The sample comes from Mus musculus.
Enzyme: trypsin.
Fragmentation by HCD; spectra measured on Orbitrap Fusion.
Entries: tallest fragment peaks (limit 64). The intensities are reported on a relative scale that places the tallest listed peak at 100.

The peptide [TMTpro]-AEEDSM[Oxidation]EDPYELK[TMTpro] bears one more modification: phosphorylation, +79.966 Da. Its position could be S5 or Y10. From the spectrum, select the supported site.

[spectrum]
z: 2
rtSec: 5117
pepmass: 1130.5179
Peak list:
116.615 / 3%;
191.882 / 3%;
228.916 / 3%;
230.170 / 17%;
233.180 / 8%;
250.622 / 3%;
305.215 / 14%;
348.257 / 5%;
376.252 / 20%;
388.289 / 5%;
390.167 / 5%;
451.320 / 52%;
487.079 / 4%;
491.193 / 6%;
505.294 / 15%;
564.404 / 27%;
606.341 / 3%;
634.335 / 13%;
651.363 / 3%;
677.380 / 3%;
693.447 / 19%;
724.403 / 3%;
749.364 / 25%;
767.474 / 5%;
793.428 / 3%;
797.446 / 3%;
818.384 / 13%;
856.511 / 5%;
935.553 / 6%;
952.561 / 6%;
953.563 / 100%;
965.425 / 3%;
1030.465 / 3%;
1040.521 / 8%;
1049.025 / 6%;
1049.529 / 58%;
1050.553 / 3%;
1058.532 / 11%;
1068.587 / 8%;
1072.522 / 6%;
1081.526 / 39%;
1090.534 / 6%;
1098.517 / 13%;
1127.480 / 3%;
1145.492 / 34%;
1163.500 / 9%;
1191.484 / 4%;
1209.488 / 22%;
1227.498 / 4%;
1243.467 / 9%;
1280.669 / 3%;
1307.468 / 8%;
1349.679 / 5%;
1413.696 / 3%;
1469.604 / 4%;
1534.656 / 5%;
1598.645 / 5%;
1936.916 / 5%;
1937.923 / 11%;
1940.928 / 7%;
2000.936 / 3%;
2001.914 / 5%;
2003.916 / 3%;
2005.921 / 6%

ion(s): y5 at 953.563, y6 at 1068.587 and b8 at 1307.468 | fits: S5 | does not fit: Y10. It sits on S5: [TMTpro]-AEEDS[Phospho]M[Oxidation]EDPYELK[TMTpro].

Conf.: very strong
Identified fragments: tag ion (305.215), a1 (348.257), b1 (376.252), internal PYE (390.167), y1 (451.320), b2 (505.294), y2 (564.404), a3 (606.341), b3 (634.335), y3 (693.447), b4 (749.364), b5-H3PO4 (818.384), y4 (856.511), y5-H2O (935.553), y5 (953.563), b6-H3PO4 (965.425), y6 (1068.587), precursor-H3PO4 2+ (1081.526), precursor-CH4SO 2+ (1098.517), b8-H3PO4 (1209.488), b8-CH4SO (1243.467), y8-CH4SO (1280.669), b8 (1307.468), y9-H3PO4 (1413.696), b10-H3PO4 (1469.604), b11-H3PO4 (1598.645)